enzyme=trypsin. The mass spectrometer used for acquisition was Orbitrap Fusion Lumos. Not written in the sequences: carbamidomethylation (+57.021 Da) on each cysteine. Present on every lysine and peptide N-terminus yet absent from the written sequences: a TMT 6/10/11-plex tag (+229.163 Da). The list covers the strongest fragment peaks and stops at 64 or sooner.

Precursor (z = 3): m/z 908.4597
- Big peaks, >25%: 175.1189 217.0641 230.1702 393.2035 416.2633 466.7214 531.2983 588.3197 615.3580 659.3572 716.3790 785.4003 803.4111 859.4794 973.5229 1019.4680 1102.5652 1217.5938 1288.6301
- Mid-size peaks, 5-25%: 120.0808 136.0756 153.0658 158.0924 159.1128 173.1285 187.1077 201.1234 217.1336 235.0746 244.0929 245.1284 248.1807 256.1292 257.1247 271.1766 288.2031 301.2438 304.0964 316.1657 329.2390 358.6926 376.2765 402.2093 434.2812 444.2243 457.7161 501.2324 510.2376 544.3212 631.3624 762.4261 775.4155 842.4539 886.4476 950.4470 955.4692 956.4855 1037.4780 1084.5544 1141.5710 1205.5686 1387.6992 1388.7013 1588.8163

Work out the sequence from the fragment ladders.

Since the precursor at m/z 908.4597 has charge 3+, its neutral mass is 2722.357 Da.

Here is the y series, read from the C-terminus and starting from water plus a proton (19.018):
y1 175.1189: +156.1011 = R
y2 288.2031: +113.0842 = L/I
y(n) 544.3212: +256.1181 = perhaps Q + Q
y(n) 615.3580: +71.0368 = A
y(n) 762.4261: +147.0681 = F
y(n) 859.4794: +97.0533 = P
y(n) 973.5229: +114.0435 = N
y(n) 1102.5652: +129.0423 = E
y(n) 1217.5938: +115.0286 = D
y(n) 1288.6301: +71.0363 = A
y(n) 1387.6992: +99.0691 = V
From the last y ion to the intact peptide (MH+): 1335.67 = a stretch that the mass alone does not identify

In the b series, reading runs from the N-terminus and begins at a proton (1.007):
b1 329.2390: +328.2317 = V with the terminal +229.16
b3 531.2983: +202.0593 = a gap, perhaps A + M, or D + S
b4 588.3197: +57.0214 = G
b5 659.3572: +71.0375 = A
b6 716.3790: +57.0218 = G
b7 803.4111: +87.0321 = S
b8 950.4470: +147.0359 = M(+15.99)
b9 1037.4780: +87.0310 = S

The complement of y 1387.6992 lies 299.19 from b 1037.4780: a stretch that the mass alone does not identify

The steps fix V<gap 202.0593>GAGSM(ox)S<gap 299.19>VADENPFA<gap 256.1181>LR, where a mass stands for residues that they leave open. Mass does not tell L from I, so L stands for either.

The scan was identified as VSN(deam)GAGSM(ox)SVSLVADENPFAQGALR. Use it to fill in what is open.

The gap of 202.0593 is SN(deam), calculated 202.059.
The gap of 299.19 is VSL, calculated 299.185.
The gap of 256.1181 is QGA, calculated 256.117.
Calculated mass 2722.343 Da; observed 2722.357 Da.

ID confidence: firm
Fragment annotation:
y1+ 175.12
y2+ 288.20
y5+ 544.32
y6+ 615.36
y7+ 762.43
y8+ 859.48
y9+ 973.52
y10+ 1102.57
y11+ 1217.59
y12+ 1288.63
y13+ 1387.70
b1+ 329.24
b3+ 531.30
b4+ 588.32
b5+ 659.36
b6+ 716.38
b7+ 803.41
b8+ 950.45
b9+ 1037.48
y1-NH3+ 158.09
y2-NH3+ 271.18
y8-NH3+ 842.45
y10-H2O+ 1084.55
b7-H2O+ 785.40
b8-CH4SO+ 886.45
b9-H2O+ 1019.47
b11-H2O+ 1205.57
a1+ 301.24
a5+ 631.36
a7+ 775.42
int(SV-CO) 159.11
int(SL-CO) 173.13
int(SV) 187.11
int(SL) 201.12
int(SM(ox)-H2O) 217.06
int(PF-CO) 217.13
int(SM(ox)) 235.07
int(EN) 244.09
int(PF) 245.13
int(AQG) 257.12
int(PFA) 316.17
int(PFAQ) 444.22
Imm-F 120.08
cleaved tag 230.17
y13+ 13C 1388.70